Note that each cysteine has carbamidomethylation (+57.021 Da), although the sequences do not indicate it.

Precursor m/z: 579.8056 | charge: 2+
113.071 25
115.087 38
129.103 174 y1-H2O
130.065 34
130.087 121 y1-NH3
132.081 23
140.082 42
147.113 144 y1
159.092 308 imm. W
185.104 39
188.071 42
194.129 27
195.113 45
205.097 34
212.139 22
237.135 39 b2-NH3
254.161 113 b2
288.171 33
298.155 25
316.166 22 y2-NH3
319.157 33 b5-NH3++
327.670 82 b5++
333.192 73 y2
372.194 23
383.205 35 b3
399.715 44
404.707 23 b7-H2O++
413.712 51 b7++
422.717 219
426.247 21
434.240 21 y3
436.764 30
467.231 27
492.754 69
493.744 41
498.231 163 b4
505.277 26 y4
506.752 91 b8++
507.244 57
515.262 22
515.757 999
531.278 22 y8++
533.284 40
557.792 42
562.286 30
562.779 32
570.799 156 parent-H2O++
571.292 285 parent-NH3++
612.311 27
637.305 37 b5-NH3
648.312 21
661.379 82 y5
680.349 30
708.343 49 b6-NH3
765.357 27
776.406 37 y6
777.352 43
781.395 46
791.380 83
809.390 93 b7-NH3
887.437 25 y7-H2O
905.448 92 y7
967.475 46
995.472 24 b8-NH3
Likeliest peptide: PREDRATWK
Confidence: almost certain, 99%
Modified residues: none; Formula: C50H79N17O15; Precursor error: +2.1 ppm; Share of listed intensity explained: 50%; Bonds covered: 8 of 8; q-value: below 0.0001; Protein: Large ribosomal subunit protein uL10 (Rplp0, P14869); Location: 2-10; Precursor neutral mass: 1157.597 Da; Order not shown by the fragments: none

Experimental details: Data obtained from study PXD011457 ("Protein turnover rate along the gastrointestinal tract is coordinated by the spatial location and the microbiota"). In terms of species, the sample is from Mus musculus. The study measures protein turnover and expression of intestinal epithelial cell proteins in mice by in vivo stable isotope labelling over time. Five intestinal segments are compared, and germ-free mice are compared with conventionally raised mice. Conditions of this sample: fraction: SAX fraction pH 11. Enzymatic digestion was performed using trypsin. Method used for fragmentation: HCD.